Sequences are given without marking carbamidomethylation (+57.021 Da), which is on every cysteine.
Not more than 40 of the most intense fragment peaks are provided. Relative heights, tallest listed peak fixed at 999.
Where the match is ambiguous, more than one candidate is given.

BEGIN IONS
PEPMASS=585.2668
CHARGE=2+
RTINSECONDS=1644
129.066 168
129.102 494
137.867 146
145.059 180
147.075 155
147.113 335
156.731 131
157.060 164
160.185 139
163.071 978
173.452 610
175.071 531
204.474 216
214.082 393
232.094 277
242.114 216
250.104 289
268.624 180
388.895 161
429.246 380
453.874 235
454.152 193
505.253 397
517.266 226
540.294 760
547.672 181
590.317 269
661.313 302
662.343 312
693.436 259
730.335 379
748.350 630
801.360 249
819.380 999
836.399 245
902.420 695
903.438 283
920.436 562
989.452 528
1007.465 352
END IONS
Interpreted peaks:
163.071,y(2) +SG
250.104,y(3) +S
517.266,b(5)
661.313,b(7) +GS
748.350,b(8) +S
819.380,b(9) +A
920.436,b(10) +T
1007.465,b(11) +S
145.059,y(2)-H2O
232.094,y(3)-H2O
730.335,b(8)-H2O
801.360,b(9)-H2O
902.420,b(10)-H2O
989.452,b(11)-H2O
147.075,int SS-CO
157.060,int SS-H2O
175.071,int SS
Ranking:
1. KSSVN(+0.98)GSSATSSG (95%)
Modifications: deamidation on N5
Formula: C44H76N14O23
Theoretical neutral mass: 1168.5208 Da
Precursor mass error: -1.5 ppm
Intensity explained: 53%
Precursor neutral mass: 1168.519 Da

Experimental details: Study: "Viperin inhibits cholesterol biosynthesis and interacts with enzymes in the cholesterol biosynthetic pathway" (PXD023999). Sampled organism(s): Homo sapiens. Experimental condition: strain: HEK293T; material: cells; genotype: 3x-FLAG empty vector; treatment: anti-FLAG pull-down; extract: anti-FLAG immunoprecipitation. The digesting enzyme was trypsin. MS instrument: Orbitrap Fusion | fragmentation: HCD.